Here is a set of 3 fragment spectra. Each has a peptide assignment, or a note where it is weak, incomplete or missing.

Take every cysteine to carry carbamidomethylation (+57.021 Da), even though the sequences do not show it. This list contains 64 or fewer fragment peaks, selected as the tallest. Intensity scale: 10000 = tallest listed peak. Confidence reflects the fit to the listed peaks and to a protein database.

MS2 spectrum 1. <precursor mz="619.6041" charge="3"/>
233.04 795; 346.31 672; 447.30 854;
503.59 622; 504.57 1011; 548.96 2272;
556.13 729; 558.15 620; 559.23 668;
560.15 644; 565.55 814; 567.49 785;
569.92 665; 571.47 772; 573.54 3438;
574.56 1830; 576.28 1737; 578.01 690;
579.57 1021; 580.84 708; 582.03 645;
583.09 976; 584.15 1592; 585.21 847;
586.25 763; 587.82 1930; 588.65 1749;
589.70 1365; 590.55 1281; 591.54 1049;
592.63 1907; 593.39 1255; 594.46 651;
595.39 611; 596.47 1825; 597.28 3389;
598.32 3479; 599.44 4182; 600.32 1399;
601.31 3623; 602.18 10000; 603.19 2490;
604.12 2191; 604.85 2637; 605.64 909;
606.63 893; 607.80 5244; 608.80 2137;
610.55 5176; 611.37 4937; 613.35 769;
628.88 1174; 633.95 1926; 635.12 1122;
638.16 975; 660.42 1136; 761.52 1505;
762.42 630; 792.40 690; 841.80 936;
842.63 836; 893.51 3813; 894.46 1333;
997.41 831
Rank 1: CPDCDMAFVTSGELVR
Estimated confidence: good, 90%
Other contenders: n/a
Peak annotations:
233.04 795 = ?; 346.31 672 = ?; 447.30 854 = ?;
503.59 622 = ?; 504.57 1011 = y9++; 548.96 2272 = b9++;
556.13 729 = ?; 558.15 620 = ?; 559.23 668 = ?;
560.15 644 = ?; 565.55 814 = ?; 567.49 785 = ?;
569.92 665 = ?; 571.47 772 = ?; 573.54 3438 = y5;
574.56 1830 = ?; 576.28 1737 = ?; 578.01 690 = ?;
579.57 1021 = ?; 580.84 708 = ?; 582.03 645 = ?;
583.09 976 = ?; 584.15 1592 = ?; 585.21 847 = ?;
586.25 763 = ?; 587.82 1930 = ?; 588.65 1749 = ?;
589.70 1365 = ?; 590.55 1281 = ?; 591.54 1049 = ?;
592.63 1907 = ?; 593.39 1255 = ?; 594.46 651 = ?;
595.39 611 = ?; 596.47 1825 = y11-H2O++; 597.28 3389 = ?;
598.32 3479 = ?; 599.44 4182 = b10++; 600.32 1399 = ?;
601.31 3623 = ?; 602.18 10000 = ?; 603.19 2490 = ?;
604.12 2191 = ?; 604.85 2637 = ?; 605.64 909 = ?;
606.63 893 = ?; 607.80 5244 = ?; 608.80 2137 = ?;
610.55 5176 = ?; 611.37 4937 = ?; 613.35 769 = ?;
628.88 1174 = ?; 633.95 1926 = b11-H2O++; 635.12 1122 = ?;
638.16 975 = ?; 660.42 1136 = y6; 761.52 1505 = y7;
762.42 630 = y7 iso1; 792.40 690 = b14++; 841.80 936 = b15++;
842.63 836 = ?; 893.51 3813 = ?; 894.46 1333 = ?;
997.41 831 = b8

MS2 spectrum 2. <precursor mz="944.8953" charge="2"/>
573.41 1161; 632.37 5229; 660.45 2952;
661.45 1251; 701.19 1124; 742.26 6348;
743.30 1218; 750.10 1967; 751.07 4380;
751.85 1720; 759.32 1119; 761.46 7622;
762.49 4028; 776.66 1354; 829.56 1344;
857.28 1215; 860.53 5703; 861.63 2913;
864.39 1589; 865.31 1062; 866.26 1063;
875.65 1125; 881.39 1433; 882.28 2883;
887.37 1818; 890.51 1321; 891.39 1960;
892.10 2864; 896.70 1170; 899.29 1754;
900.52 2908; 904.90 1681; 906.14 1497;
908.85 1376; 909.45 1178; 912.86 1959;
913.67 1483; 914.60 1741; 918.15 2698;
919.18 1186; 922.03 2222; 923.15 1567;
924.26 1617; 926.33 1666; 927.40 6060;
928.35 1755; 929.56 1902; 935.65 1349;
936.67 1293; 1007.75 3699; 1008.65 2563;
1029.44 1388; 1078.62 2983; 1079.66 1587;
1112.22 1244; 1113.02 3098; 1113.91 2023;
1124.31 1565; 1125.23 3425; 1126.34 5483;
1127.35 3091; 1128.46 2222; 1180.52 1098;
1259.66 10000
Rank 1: CNDCNM(ox)AFVTSGELVR
Estimated confidence: good, 90%
Other contenders: n/a
Peak annotations:
573.41 1161 = y5; 632.37 5229 = ?; 660.45 2952 = y6;
661.45 1251 = y6 iso1; 701.19 1124 = ?; 742.26 6348 = ?;
743.30 1218 = ?; 750.10 1967 = ?; 751.07 4380 = ?;
751.85 1720 = ?; 759.32 1119 = ?; 761.46 7622 = y7;
762.49 4028 = y7 iso1; 776.66 1354 = ?; 829.56 1344 = ?;
857.28 1215 = ?; 860.53 5703 = y8; 861.63 2913 = y8 iso1;
864.39 1589 = ?; 865.31 1062 = ?; 866.26 1063 = ?;
875.65 1125 = ?; 881.39 1433 = ?; 882.28 2883 = b7;
887.37 1818 = ?; 890.51 1321 = ?; 891.39 1960 = ?;
892.10 2864 = ?; 896.70 1170 = ?; 899.29 1754 = ?;
900.52 2908 = ?; 904.90 1681 = ?; 906.14 1497 = ?;
908.85 1376 = ?; 909.45 1178 = ?; 912.86 1959 = ?;
913.67 1483 = ?; 914.60 1741 = ?; 918.15 2698 = ?;
919.18 1186 = ?; 922.03 2222 = ?; 923.15 1567 = ?;
924.26 1617 = ?; 926.33 1666 = ?; 927.40 6060 = ?;
928.35 1755 = ?; 929.56 1902 = ?; 935.65 1349 = ?;
936.67 1293 = ?; 1007.75 3699 = y9; 1008.65 2563 = y9 iso1;
1029.44 1388 = b8; 1078.62 2983 = y10; 1079.66 1587 = y10 iso1;
1112.22 1244 = ?; 1113.02 3098 = ?; 1113.91 2023 = ?;
1124.31 1565 = ?; 1125.23 3425 = ?; 1126.34 5483 = ?;
1127.35 3091 = ?; 1128.46 2222 = ?; 1180.52 1098 = ?;
1259.66 10000 = ?

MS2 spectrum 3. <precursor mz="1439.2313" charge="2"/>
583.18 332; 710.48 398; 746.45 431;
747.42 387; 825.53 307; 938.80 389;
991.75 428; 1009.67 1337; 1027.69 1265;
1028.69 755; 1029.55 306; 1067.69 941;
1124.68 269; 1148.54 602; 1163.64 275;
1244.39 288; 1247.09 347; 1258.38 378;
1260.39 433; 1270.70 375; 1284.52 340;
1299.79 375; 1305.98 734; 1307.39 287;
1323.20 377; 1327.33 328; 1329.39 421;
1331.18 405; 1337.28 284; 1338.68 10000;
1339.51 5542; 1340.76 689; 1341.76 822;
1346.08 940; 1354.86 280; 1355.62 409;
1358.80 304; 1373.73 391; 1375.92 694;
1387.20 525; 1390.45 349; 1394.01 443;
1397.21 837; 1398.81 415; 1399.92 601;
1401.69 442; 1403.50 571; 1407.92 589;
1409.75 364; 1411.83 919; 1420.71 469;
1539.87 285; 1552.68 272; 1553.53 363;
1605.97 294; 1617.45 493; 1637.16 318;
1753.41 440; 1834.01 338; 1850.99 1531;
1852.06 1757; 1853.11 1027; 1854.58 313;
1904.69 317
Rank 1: LREERDLVLTIAQCGLDSQDPVHGR
Estimated confidence: tentative, 55%
Other contenders: none of these - tentative, 45%
Peak annotations:
583.18 332 = ?; 710.48 398 = ?; 746.45 431 = ?;
747.42 387 = ?; 825.53 307 = ?; 938.80 389 = ?;
991.75 428 = ?; 1009.67 1337 = ?; 1027.69 1265 = ?;
1028.69 755 = ?; 1029.55 306 = ?; 1067.69 941 = ?;
1124.68 269 = b9; 1148.54 602 = ?; 1163.64 275 = y11-NH3;
1244.39 288 = ?; 1247.09 347 = ?; 1258.38 378 = ?;
1260.39 433 = ?; 1270.70 375 = ?; 1284.52 340 = ?;
1299.79 375 = ?; 1305.98 734 = ?; 1307.39 287 = ?;
1323.20 377 = ?; 1327.33 328 = ?; 1329.39 421 = ?;
1331.18 405 = ?; 1337.28 284 = ?; 1338.68 10000 = b11;
1339.51 5542 = b11 iso1; 1340.76 689 = ?; 1341.76 822 = ?;
1346.08 940 = ?; 1354.86 280 = ?; 1355.62 409 = ?;
1358.80 304 = ?; 1373.73 391 = ?; 1375.92 694 = ?;
1387.20 525 = ?; 1390.45 349 = ?; 1394.01 443 = ?;
1397.21 837 = ?; 1398.81 415 = ?; 1399.92 601 = ?;
1401.69 442 = ?; 1403.50 571 = ?; 1407.92 589 = ?;
1409.75 364 = b12; 1411.83 919 = ?; 1420.71 469 = ?;
1539.87 285 = y14; 1552.68 272 = ?; 1553.53 363 = ?;
1605.97 294 = ?; 1617.45 493 = ?; 1637.16 318 = ?;
1753.41 440 = ?; 1834.01 338 = ?; 1850.99 1531 = b16-NH3;
1852.06 1757 = b16-NH3 iso1; 1853.11 1027 = ?; 1854.58 313 = ?;
1904.69 317 = ?

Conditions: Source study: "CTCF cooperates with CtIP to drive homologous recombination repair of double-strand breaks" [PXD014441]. The sample is from Homo sapiens. The study asks how CTCF promotes homologous recombination repair of DNA double-strand breaks through DNA end resection. SFB-tagged CTCF was tandem affinity-purified from 293T cells with or without gamma-irradiation, and the co-purified interactome was identified by LC-MS/MS. Transient SFB-CTCF in 293T cells, ±γ-irradiation; streptavidin then S-protein tandem affinity purification, SDS-PAGE, in-gel trypsin digestion; EASY-nLC 1200 nanoLC with PepMap C18 trap and column, Orbitrap Fusion Lumos. The protease here was trypsin. MS/MS on Orbitrap Fusion Lumos, fragmentation by CID. MS2 resolution: low (0.5 m/z tolerance).